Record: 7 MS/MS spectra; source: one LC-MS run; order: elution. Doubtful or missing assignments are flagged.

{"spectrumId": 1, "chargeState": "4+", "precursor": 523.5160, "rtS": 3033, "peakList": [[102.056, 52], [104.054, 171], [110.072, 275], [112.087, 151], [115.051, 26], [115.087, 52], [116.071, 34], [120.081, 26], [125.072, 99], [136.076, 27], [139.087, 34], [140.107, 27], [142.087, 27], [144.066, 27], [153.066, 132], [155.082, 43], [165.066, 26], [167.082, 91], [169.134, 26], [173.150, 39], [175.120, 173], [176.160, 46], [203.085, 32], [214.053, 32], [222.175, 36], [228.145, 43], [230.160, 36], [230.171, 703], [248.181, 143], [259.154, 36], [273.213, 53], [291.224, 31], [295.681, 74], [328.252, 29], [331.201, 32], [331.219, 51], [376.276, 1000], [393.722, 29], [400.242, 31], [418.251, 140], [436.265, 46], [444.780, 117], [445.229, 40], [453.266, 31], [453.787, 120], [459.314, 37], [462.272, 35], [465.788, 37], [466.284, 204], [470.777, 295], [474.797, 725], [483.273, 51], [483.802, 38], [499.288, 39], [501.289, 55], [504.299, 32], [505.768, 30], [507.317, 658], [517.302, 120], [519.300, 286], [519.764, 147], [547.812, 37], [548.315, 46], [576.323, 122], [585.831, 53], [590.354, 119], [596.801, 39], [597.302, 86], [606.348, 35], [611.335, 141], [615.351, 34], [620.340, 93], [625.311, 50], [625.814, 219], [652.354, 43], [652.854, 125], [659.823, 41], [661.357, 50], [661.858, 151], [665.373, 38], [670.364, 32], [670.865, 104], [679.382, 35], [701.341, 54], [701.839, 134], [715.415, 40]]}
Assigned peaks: 376.276 -> y1; 507.317 -> y2; 331.219 -> b1; 418.251 -> b2; 519.300 -> b3; 715.415 -> b5; 436.265 -> b6++; 519.764 -> b7++; 596.801 -> b9++; 625.311 -> b10++; 590.354 -> y3-CH4SO; 400.242 -> b2-H2O; 501.289 -> b3-H2O; 470.777 -> b7-H3PO4++; 547.812 -> b9-H3PO4++; 576.323 -> b10-H3PO4++; 659.823 -> b11-H2O++; 670.364 -> b12-H3PO4++; 104.054 -> immonium M; 112.087 -> immonium R-NH3; 230.171 -> tag ion; 548.315 -> b9-H3PO4++ isotope
Proposed peptide: [TMT6plex]-TSTPVRS[Phospho]PGGSTM[Oxidation]MK[TMT6plex]
Confidence: 98%
Close rivals: nothing close
Order not fixed by the main ion series: P4-V5, P8-G9, S11-M13

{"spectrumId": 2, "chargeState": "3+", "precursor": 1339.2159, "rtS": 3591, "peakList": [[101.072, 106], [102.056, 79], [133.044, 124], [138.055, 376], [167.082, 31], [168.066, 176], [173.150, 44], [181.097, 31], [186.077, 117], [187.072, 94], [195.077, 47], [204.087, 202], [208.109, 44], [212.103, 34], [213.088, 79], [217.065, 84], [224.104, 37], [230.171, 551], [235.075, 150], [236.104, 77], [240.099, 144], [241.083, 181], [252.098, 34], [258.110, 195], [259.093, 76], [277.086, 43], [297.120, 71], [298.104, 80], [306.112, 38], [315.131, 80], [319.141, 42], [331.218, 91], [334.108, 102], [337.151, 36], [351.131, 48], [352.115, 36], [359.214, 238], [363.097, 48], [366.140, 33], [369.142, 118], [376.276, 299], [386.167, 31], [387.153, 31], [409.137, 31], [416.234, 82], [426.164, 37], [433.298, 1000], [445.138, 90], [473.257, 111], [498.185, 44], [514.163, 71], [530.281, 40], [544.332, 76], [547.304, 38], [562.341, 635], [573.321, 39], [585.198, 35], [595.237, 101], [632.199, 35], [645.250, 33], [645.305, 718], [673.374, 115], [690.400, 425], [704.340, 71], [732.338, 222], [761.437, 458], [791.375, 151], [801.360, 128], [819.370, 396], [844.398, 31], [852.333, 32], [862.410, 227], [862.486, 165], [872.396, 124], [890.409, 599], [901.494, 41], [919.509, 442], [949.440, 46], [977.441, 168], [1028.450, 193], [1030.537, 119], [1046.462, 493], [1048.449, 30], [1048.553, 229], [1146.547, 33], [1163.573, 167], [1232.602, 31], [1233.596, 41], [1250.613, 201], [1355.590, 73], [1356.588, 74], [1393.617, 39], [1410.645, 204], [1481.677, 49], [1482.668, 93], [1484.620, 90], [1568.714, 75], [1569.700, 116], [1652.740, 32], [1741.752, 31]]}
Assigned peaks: 376.276 -> y1; 433.298 -> y2; 562.341 -> y3; 690.400 -> y4; 761.437 -> y5; 862.486 -> y6; 919.509 -> y7; 1048.553 -> y8; 1163.573 -> y9; 1250.613 -> y10; 1410.645 -> y11; 1481.677 -> y12; 1568.714 -> y13; 359.214 -> b1; 416.234 -> b2; 473.257 -> b3; 530.281 -> b4; 645.305 -> b5; 732.338 -> b6; 819.370 -> b7; 890.409 -> b8; 977.441 -> b9; 544.332 -> y3-H2O; 673.374 -> y4-NH3; 901.494 -> y7-H2O; 1030.537 -> y8-H2O; 1146.547 -> y9-NH3; 1232.602 -> y10-H2O; 1393.617 -> y11-NH3; 801.360 -> b7-H2O; 872.396 -> b8-H2O; 1046.462 -> b10-H3PO4; 331.218 -> a1; 704.340 -> a6; 791.375 -> a7; 862.410 -> a8; 949.440 -> a9; 187.072 -> internal GE; 217.065 -> internal M[Oxidation]S-H2O; 235.075 -> internal M[Oxidation]S; 240.099 -> internal EQ-H2O; 241.083 -> internal EE-H2O; 258.110 -> internal EQ; 259.093 -> internal EE; 277.086 -> internal EM[Oxidation]; 297.120 -> internal EQG-H2O; 306.112 -> internal M[Oxidation]SA; 315.131 -> internal EQG; 334.108 -> internal GEM[Oxidation]; 363.097 -> internal C[Carbamidomethyl]SD; 369.142 -> internal EEQ-H2O; 386.167 -> internal QEQ; 387.153 -> internal EEQ; 101.072 -> immonium Q; 102.056 -> immonium E; 133.044 -> immonium C(cam); 230.171 -> tag ion; 1233.596 -> y10-H2O isotope
Proposed peptide: [TMT6plex]-EGGGDSSASS[Phospho]PTEEEQEQGEM[Oxidation]SAC[Carbamidomethyl]SDEGTAQEGK[TMT6plex]
Confidence: 95%
Close rivals: nothing close
Order not fixed by the main ion series: S10-M21

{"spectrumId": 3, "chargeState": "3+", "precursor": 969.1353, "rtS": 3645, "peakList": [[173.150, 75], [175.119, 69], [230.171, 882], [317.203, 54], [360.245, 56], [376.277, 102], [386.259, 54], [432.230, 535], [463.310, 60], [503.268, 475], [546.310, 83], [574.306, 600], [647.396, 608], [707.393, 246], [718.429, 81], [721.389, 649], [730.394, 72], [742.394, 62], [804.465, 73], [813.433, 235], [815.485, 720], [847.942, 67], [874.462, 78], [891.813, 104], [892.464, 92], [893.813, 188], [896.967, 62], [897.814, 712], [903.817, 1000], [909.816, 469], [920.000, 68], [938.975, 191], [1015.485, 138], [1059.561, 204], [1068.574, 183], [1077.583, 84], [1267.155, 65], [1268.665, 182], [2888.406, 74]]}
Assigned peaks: 376.277 -> y1; 463.310 -> y2; 647.396 -> y4; 718.429 -> y5; 815.485 -> y6; 317.203 -> b1; 432.230 -> b2; 503.268 -> b3; 574.306 -> b4; 742.394 -> b6; 813.433 -> b7; 1015.485 -> b9; 1268.665 -> y11-H3PO4; 896.967 -> y13-H3PO4++; 721.389 -> b11-H3PO4++; 546.310 -> a4; 230.171 -> tag ion
Proposed peptide: [TMT6plex]-SDAAPAASDS[Phospho]K[TMT6plex]PSS[Phospho]AEPAPSSK[TMT6plex]
Confidence: 55%
Close rivals: [TMT6plex]-SDAAPAASDS[Phospho]K[TMT6plex]PS[Phospho]SAEPAPSSK[TMT6plex] (confidence 40%)
The doubt is over which residue is modified.

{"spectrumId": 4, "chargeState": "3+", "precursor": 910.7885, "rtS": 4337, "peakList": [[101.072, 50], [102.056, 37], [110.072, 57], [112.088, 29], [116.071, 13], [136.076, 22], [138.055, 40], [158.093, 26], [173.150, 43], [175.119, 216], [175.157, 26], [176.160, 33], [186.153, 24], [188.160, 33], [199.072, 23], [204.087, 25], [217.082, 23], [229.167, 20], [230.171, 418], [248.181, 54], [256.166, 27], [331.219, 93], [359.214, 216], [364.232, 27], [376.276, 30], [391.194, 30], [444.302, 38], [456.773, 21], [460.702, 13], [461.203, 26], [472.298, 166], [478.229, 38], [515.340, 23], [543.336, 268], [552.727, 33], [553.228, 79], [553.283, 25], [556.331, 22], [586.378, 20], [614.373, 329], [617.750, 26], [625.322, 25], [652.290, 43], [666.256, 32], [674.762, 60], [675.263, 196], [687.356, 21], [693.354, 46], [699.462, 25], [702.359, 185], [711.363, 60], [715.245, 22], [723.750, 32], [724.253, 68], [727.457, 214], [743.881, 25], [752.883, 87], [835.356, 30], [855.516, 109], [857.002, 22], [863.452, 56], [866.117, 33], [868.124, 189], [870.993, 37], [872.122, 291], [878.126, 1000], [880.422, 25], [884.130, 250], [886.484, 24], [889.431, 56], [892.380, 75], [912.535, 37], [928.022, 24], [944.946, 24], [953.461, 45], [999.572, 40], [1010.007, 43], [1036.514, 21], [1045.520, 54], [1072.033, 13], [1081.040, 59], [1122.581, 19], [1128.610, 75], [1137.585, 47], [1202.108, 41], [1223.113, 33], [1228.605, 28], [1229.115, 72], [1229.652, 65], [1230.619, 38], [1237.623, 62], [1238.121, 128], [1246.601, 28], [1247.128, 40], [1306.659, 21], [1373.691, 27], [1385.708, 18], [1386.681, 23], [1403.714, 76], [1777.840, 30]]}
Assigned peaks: 175.119 -> y1; 391.194 -> y3; 478.229 -> y4; 652.290 -> y6; 359.214 -> b1; 472.298 -> b2; 543.336 -> b3; 614.373 -> b4; 727.457 -> b5; 855.516 -> b6; 912.535 -> b7; 999.572 -> b8; 1128.610 -> b9; 1229.652 -> b10; 870.993 -> b13++; 928.022 -> b15++; 158.093 -> y1-NH3; 461.203 -> y4-NH3; 835.356 -> y9-H3PO4; 892.380 -> y10-H3PO4; 625.322 -> y11-H3PO4++; 1306.659 -> y12-H3PO4; 1403.714 -> y13-H3PO4; 702.359 -> y13-H3PO4++; 752.883 -> y14-H3PO4++; 1777.840 -> y17-H3PO4; 889.431 -> y17-H3PO4++; 953.461 -> y18-H3PO4++; 1010.007 -> y19-H3PO4++; 1045.520 -> y20-H3PO4++; 1081.040 -> y21-H3PO4++; 1137.585 -> y22-H3PO4++; 331.219 -> a1; 444.302 -> a2; 515.340 -> a3; 586.378 -> a4; 699.462 -> a5; 878.126 -> precursor-H3PO4+++; 199.072 -> internal SE-H2O; 217.082 -> internal SE; 256.166 -> internal LAA; 101.072 -> immonium Q; 102.056 -> immonium E; 112.088 -> immonium R-NH3; 230.171 -> tag ion
Proposed peptide: [TMT6plex]-ELAALQGSETPGK[TMT6plex]GGGS[Phospho]SSSSER
Confidence: 95%
Close rivals: nothing close
Order not fixed by the main ion series: P11-K13, G16-S17, S21-E22

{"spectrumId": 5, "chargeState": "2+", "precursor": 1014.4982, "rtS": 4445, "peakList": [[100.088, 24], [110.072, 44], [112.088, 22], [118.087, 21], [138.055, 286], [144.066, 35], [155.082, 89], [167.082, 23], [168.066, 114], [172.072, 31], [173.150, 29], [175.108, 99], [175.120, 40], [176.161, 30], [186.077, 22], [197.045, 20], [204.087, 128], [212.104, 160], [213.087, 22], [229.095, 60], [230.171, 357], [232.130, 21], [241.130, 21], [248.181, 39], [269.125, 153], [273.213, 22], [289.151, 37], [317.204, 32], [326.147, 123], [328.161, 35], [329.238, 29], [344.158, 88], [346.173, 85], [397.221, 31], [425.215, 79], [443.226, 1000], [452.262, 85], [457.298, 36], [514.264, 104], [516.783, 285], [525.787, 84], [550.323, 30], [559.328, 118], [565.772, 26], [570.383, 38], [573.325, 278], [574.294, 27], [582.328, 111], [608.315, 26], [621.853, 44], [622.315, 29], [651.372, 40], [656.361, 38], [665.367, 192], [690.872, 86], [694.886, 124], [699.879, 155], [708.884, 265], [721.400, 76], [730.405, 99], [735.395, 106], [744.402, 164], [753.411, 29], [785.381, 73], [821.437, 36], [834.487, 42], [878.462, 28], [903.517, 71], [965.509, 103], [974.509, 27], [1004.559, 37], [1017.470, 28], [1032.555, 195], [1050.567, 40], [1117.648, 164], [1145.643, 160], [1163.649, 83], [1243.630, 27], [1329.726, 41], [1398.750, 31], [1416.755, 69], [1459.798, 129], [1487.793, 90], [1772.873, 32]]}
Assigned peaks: 118.087 -> y1; 175.108 -> y2; 232.130 -> y3; 289.151 -> y4; 346.173 -> y5; 443.226 -> y6; 514.264 -> y7; 785.381 -> y10; 317.204 -> b1; 834.487 -> b3; 1243.630 -> b6; 903.517 -> b4-H3PO4; 1032.555 -> b5-H3PO4; 1145.643 -> b6-H3PO4; 1329.726 -> b8-H3PO4; 665.367 -> b8-H3PO4++; 1416.755 -> b9-H3PO4; 708.884 -> b9-H3PO4++; 1487.793 -> b10-H3PO4; 744.402 -> b10-H3PO4++; 821.437 -> b12-H3PO4++; 878.462 -> b14-H3PO4++; 965.509 -> precursor-H3PO4++; 172.072 -> internal GGG; 212.104 -> internal PGG; 229.095 -> internal GGGG; 269.125 -> internal PGGG; 326.147 -> internal PGGGG; 230.171 -> tag ion
Proposed peptide: [TMT6plex]-SC[Carbamidomethyl]K[TMT6plex]S[Phospho]ELPSSAPGGGGV
Confidence: 98%
Close rivals: nothing close
Order not fixed by the main ion series: C2-K3, S4-L6, P7-S9

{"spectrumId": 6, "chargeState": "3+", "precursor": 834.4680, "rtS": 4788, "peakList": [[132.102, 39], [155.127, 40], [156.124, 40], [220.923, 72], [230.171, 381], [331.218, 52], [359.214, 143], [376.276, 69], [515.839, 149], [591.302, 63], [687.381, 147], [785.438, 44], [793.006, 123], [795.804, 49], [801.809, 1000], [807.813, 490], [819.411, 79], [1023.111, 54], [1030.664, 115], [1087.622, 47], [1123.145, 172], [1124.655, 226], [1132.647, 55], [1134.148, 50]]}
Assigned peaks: 376.276 -> y1; 1030.664 -> y5; 515.839 -> y5++; 359.214 -> b1; 591.302 -> b3; 819.411 -> b5; 793.006 -> y8-H3PO4++; 1023.111 -> y12-H3PO4++; 687.381 -> b8-H3PO4++; 331.218 -> a1; 801.809 -> precursor-H3PO4+++; 230.171 -> tag ion
Proposed peptide: [TMT6plex]-EMTLDQK[TMT6plex]S[Phospho]PEK[TMT6plex]AK[TMT6plex]
Confidence: 90%
Close rivals: nothing close
Order not fixed by the main ion series: M2-T3, L4-D5, Q6-S8, P9-A12

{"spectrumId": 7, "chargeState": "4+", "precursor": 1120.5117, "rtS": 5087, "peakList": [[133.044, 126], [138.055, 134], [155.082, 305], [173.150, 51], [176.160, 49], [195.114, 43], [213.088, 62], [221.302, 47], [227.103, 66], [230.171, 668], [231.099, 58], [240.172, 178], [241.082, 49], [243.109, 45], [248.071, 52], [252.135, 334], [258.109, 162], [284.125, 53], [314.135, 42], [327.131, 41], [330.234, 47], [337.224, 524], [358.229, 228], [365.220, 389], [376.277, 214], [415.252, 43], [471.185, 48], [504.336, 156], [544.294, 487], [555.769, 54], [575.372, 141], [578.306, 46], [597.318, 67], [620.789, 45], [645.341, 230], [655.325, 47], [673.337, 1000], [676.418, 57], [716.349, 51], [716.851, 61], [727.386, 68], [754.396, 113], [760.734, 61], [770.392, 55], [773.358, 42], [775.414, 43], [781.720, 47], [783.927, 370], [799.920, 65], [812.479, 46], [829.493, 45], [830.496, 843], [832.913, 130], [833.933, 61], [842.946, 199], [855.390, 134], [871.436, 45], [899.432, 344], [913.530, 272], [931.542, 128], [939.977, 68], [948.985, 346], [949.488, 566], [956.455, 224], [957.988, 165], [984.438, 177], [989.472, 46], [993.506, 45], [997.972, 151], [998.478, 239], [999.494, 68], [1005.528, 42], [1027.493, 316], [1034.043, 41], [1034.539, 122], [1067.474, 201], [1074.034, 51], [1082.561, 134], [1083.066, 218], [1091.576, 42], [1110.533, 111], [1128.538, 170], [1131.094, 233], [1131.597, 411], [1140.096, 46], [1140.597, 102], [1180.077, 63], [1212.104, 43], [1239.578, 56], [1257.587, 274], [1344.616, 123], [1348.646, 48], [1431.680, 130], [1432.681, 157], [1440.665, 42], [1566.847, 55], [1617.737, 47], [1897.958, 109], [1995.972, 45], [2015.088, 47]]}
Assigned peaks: 376.277 -> y1; 504.336 -> y2; 575.372 -> y3; 676.418 -> y4; 830.496 -> y6; 997.972 -> y17++; 1180.077 -> y21++; 358.229 -> b1; 415.252 -> b2; 544.294 -> b3; 673.337 -> b4; 770.392 -> b5; 899.432 -> b6; 956.455 -> b7; 1027.493 -> b8; 1128.538 -> b9; 1257.587 -> b10; 1344.616 -> b11; 812.479 -> y6-H2O; 913.530 -> y7-H3PO4; 993.506 -> y7-H2O; 842.946 -> y15-H3PO4++; 948.985 -> y17-H3PO4++; 1005.528 -> y18-H3PO4++; 1034.043 -> y19-H3PO4++; 1082.561 -> y20-H3PO4++; 1131.094 -> y21-H3PO4++; 655.325 -> b4-H2O; 1110.533 -> b9-H2O; 1239.578 -> b10-H2O; 330.234 -> a1; 645.341 -> a4; 871.436 -> a6; 999.494 -> a8; 155.082 -> internal PG; 195.114 -> internal PP; 213.088 -> internal PD; 227.103 -> internal EP; 231.099 -> internal TE; 243.109 -> internal NQ; 248.071 -> internal SC[Carbamidomethyl]; 252.135 -> internal PPG; 258.109 -> internal QE; 284.125 -> internal PEG; 314.135 -> internal PDT; 365.220 -> internal PPGI; 133.044 -> immonium C(cam); 230.171 -> tag ion; 949.488 -> y17-H3PO4++ isotope; 998.478 -> y17++ isotope; 1083.066 -> y20-H3PO4++ isotope; 1131.597 -> y21-H3PO4++ isotope
Proposed peptide: [TMT6plex]-QGEEPEGATESTGNQESC[Carbamidomethyl]PPGIPDTGSASRPDT[Phospho]PGTAQK[TMT6plex]
Confidence: 40%
Close rivals: [TMT6plex]-QGEEPEGATESTGNQESC[Carbamidomethyl]PPGIPDTGS[Phospho]ASRPDTPGTAQK[TMT6plex] (confidence 20%); [TMT6plex]-QGEEPEGATESTGNQESC[Carbamidomethyl]PPGIPDTGSAS[Phospho]RPDTPGTAQK[TMT6plex] (confidence 20%); [TMT6plex]-QGEEPEGATESTGNQESC[Carbamidomethyl]PPGIPDT[Phospho]GSASRPDTPGTAQK[TMT6plex] (confidence 15%)
The doubt is over which residue is modified.

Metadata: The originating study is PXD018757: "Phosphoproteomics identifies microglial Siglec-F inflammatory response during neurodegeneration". Source organism: Mus musculus. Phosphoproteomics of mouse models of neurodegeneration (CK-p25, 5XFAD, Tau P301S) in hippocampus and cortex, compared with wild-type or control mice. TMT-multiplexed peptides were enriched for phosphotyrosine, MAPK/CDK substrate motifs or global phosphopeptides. Recorded for this sample: method: TMT labelled, phosphopeptide enrichment, LC-MS/MS. Digested with trypsin. Fragmentation used: HCD.